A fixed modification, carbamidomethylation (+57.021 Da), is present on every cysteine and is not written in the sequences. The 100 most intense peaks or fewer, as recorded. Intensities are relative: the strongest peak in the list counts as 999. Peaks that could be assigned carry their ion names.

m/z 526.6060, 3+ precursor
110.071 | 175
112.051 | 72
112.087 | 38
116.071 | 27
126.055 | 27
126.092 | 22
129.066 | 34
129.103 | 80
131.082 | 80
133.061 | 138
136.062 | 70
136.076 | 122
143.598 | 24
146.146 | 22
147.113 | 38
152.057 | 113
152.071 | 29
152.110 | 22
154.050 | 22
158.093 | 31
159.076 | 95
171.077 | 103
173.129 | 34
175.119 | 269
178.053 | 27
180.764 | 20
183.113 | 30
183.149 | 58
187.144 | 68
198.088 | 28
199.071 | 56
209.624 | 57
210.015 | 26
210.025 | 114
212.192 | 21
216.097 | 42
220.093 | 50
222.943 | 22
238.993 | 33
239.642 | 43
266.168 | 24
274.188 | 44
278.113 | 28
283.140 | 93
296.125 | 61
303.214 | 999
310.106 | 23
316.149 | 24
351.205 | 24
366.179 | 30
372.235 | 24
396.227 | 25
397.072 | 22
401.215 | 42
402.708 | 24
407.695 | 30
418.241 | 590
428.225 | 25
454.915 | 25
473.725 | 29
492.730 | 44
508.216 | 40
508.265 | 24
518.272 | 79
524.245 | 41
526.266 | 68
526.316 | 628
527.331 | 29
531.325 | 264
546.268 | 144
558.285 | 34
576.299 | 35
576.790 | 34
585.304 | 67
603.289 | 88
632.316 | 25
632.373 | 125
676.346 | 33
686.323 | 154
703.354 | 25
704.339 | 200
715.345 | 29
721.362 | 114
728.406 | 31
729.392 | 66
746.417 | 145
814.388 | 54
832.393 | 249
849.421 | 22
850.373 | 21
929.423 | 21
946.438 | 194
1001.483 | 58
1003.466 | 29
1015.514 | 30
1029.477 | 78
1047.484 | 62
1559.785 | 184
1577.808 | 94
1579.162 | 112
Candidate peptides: unassigned
Measured neutral mass: 1576.796 Da

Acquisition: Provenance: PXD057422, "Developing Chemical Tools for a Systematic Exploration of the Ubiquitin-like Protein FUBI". The sample under study is from Homo sapiens. Conditions of this sample: strain: HEK293T; material: cell lysate pulldown; extract: neutravidin affinity pulldown. Digestion: trypsin. Analysis was carried out on Orbitrap Exploris 480. Fragments with a clear isotope pattern were recalculated as singly charged ions.